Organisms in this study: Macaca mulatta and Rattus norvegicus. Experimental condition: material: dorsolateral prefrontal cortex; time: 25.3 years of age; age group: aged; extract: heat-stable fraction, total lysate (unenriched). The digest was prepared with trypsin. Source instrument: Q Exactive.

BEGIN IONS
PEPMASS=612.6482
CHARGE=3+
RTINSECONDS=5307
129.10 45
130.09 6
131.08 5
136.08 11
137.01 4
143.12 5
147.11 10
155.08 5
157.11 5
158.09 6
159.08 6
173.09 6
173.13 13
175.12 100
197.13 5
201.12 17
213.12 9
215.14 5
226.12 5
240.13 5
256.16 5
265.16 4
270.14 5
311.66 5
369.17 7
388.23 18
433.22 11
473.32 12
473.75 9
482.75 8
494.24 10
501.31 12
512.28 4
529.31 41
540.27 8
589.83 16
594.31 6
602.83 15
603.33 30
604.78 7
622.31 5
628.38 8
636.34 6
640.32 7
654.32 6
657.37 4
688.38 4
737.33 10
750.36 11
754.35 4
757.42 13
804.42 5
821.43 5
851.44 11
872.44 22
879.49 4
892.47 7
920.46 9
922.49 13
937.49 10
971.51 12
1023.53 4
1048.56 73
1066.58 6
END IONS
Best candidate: RAEHQDKVDEVPGLSR, probability 0.99
PTMs: none | Elemental formula: C76H126N26O27 | Precursor error: -3.2 ppm | Share of listed intensity explained: 38% | Observed mass: 1834.923 Da | Stretches of unproven order: R1-H4, P12-S15
Annotation: 175.12 y1+ +R, 529.31 y5+, 265.16 y5++, 628.38 y6+ +V, 757.42 y7+ +E, 872.44 y8+ +D, 971.51 y9+ +V, 494.24 b4+, 622.31 b5+ +Q, 311.66 b5++, 737.33 b6+ +D, 369.17 b6++, 433.22 b7++ +K, 482.75 b8++ +V, 540.27 b9++ +D, 654.32 b11++ +EV, 157.11 y1-H2O+, 158.09 y1-NH3+, 512.28 y5-NH3+, 473.75 b8-H2O++